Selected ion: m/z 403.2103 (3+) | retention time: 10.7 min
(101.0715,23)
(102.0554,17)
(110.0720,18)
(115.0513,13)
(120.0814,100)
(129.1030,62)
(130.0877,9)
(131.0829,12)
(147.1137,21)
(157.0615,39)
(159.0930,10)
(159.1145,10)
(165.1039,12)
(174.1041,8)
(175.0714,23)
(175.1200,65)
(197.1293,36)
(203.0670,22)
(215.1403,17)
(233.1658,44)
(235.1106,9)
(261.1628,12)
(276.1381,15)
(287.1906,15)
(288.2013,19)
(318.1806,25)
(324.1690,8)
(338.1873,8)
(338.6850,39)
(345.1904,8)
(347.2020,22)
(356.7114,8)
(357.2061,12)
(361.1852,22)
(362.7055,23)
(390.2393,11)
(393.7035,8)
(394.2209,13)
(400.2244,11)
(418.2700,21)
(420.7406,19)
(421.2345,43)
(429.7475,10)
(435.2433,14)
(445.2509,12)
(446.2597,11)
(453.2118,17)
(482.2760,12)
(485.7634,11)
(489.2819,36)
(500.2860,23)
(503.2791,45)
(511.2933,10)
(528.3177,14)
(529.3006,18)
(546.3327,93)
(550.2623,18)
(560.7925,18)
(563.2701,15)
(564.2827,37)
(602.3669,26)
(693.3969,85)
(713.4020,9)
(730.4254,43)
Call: SDFQQLKADR
Confidence: 99%
Modifications: none | Molecular formula: C51H82N16O18 | Calculated mass: 1206.5993 Da | Matched intensity: 35% | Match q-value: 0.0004 | Protein match: Uncharacterized protein (DEACI_1047, A0A8S0WM92) | Protein positions: 97-106 | Protein's organism: Acididesulfobacillus acetoxydans | Neutral mass: 1206.609 Da | Order not shown by the fragments: A8-D9
What each peak is: y1 = 175.1200; y3 = 361.1852; y4 = 489.2819; y5 = 602.3669; y6 = 730.4254; y7^2 = 429.7475; y8^2 = 503.2791; y9^2 = 560.7925; b2 = 203.0670; y6-17 = 713.4020; y6-18^2 = 356.7114; y6-17^2 = 357.2061; y7-18^2 = 420.7406; y7-17^2 = 421.2345; a2 = 175.0714; imm(Q) = 101.0715; imm(F) = 120.0814
Likely co-fragmented peptide: SVHEPLQTGLK/3 at m/z 403.56, with y1 = 147.1137; b3 = 324.1690; y4 = 418.2700; b4 = 453.2118; b5 = 550.2623

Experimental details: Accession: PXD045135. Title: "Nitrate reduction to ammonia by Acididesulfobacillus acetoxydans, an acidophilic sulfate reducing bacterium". The biological source of the sample is Acididesulfobacillus acetoxydans. Sample conditions: strain: DSM 29876; material: cells; medium: anoxic basal medium with glycerol and yeast extract; time: mid-exponential phase; treatment: nitrate as electron acceptor (20 mM nitrate). Protein cleavage by trypsin. How were the spectra acquired? On Orbitrap Exploris 480, using HCD.